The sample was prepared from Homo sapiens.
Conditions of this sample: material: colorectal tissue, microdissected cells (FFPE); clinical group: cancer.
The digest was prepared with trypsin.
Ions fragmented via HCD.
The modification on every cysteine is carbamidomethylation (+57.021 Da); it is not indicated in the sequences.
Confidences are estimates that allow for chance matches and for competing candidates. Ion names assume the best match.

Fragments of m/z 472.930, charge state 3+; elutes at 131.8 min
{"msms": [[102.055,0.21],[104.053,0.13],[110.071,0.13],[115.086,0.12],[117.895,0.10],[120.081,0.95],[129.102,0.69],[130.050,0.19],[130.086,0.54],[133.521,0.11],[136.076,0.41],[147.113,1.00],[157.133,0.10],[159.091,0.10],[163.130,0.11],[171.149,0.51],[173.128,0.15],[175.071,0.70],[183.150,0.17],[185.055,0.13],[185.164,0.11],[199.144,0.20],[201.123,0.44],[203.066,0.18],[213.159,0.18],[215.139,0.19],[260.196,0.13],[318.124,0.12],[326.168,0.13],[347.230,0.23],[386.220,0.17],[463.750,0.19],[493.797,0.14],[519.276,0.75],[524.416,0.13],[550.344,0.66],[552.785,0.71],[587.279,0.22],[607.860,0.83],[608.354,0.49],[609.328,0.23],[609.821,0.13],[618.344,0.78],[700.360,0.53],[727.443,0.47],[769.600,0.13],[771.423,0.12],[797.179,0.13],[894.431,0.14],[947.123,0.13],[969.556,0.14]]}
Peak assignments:
* 129.102 = y1-18
* 130.086 = y1-17
* 147.113 = y1
* 171.149 = int. VV-28
* 173.128 = int. SL-28
* 175.071 = a2
* 185.055 = b2-18
* 185.164 = int. LV-28
* 199.144 = int. VV
* 201.123 = int. SL
* 203.066 = b2
* 213.159 = int. LV
* 260.196 = y2
* 347.230 = y3
* 493.797 = y9^2
* 519.276 = y5
* 550.344 = y10^2
* 587.279 = b5
* 607.860 = y11^2
* 618.344 = y6
* 700.360 = b6
Match: DSDLRLVVGDSLK 99%
Chemical formula: C60H105N17O22; Monoisotopic mass: 1415.7620 Da; Explained intensity: 58%; From protein: Protein PRRC2A (PRRC2A, P48634); Residues: 1768-1780; Neutral mass: 1415.768 Da